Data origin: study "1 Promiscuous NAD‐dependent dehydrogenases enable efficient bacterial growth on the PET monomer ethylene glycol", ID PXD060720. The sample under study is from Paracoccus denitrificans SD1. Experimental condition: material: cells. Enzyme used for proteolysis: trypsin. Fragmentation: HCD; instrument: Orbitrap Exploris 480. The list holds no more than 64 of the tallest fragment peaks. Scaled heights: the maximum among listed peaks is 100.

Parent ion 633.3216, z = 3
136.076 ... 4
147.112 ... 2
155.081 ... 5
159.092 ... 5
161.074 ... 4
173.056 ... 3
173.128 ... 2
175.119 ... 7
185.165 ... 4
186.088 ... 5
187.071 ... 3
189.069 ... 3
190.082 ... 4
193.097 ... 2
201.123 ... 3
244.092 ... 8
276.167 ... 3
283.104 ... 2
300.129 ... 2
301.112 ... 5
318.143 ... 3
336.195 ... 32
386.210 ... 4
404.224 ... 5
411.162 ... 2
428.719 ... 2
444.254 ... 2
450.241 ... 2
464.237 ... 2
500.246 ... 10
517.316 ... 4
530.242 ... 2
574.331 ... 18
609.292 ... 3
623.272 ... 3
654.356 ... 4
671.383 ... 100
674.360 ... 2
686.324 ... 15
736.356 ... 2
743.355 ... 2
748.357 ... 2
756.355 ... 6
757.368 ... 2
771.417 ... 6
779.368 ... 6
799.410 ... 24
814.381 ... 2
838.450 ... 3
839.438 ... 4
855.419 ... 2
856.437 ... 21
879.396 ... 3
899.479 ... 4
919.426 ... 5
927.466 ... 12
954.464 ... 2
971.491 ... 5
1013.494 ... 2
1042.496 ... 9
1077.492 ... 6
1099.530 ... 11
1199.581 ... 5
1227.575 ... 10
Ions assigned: 175.119 is y1 +R, 276.167 is y2 +T, 404.224 is y3 +Q, 574.331 is y5 +GL, 671.383 is y6 +P, 336.195 is y6++, 971.491 is y9 +DGQ, 757.368 is y14++, 500.246 is b4, 686.324 is b5 +W, 799.410 is b6 +L, 856.437 is b7 +G, 428.719 is b7++, 927.466 is b8 +A, 464.237 is b8++, 1042.496 is b9 +D, 1227.575 is b11 +GQ, 386.210 is y3-H2O, 654.356 is y6-NH3, 838.450 is y8-H2O, 839.438 is y8-NH3, 954.464 is y9-NH3, 771.417 is a6, 899.479 is a8, 1199.581 is a11, 155.081 is internal PG, 173.056 is internal DG, 186.088 is internal GQ, 187.071 is internal AD, 244.092 is internal GAD, 301.112 is internal DGQ, 159.092 is W immonium
Proposed sequence: LRDDWLGADGQPGLQTR
Match probability: 99%
Molecular formula: C81H128N26O27 | Calculated monoisotopic mass: 1896.9442 Da | Explained intensity: 77% | Bond coverage: 12 of 16 | Organism: Paracoccus denitrificans | Measured neutral mass: 1896.943 Da | Order not shown by the fragments: L1-D3, G10-Q11, G13-L14